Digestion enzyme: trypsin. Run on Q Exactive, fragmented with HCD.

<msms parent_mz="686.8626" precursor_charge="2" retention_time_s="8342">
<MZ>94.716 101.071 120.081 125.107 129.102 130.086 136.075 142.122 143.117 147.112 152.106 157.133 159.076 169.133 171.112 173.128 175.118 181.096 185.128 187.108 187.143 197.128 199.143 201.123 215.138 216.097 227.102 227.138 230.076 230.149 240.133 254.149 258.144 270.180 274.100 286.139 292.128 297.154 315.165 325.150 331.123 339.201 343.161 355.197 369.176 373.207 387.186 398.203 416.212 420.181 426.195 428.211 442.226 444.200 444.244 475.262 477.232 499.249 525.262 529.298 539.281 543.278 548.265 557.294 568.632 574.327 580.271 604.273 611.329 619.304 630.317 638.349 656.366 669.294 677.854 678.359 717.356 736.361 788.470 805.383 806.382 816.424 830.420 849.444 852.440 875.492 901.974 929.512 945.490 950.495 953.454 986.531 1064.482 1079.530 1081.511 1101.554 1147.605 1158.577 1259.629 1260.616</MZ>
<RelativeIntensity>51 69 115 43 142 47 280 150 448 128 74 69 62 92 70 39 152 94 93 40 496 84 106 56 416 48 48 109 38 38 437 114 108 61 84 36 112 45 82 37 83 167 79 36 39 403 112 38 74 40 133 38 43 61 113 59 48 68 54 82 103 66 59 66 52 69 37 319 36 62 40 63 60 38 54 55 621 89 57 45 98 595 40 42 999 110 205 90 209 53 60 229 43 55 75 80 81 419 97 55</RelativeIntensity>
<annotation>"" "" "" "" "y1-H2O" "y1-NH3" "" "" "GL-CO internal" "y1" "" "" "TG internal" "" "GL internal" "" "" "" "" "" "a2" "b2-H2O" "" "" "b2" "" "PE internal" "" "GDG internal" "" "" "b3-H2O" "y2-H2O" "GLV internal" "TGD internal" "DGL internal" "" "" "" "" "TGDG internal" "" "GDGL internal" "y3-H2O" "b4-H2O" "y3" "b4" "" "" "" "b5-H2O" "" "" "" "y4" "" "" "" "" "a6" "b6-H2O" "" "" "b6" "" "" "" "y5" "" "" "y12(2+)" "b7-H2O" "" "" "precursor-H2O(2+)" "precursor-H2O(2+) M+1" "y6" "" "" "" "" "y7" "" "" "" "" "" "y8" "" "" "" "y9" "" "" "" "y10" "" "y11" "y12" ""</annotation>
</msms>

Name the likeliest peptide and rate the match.
LTGDGLVIC(+57.02)APEK
Assignment confidence: secure

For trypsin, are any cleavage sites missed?
None present.

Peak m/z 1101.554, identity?
m/z 1101.554 is due to y10, that is, the last 10 residues (DGLVICAPEK), charge 1+.

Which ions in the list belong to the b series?
b2, b4 and b6.

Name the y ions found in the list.
y1, y3, y4, y5, y6, y7, y8, y9, y10, y11 and y12.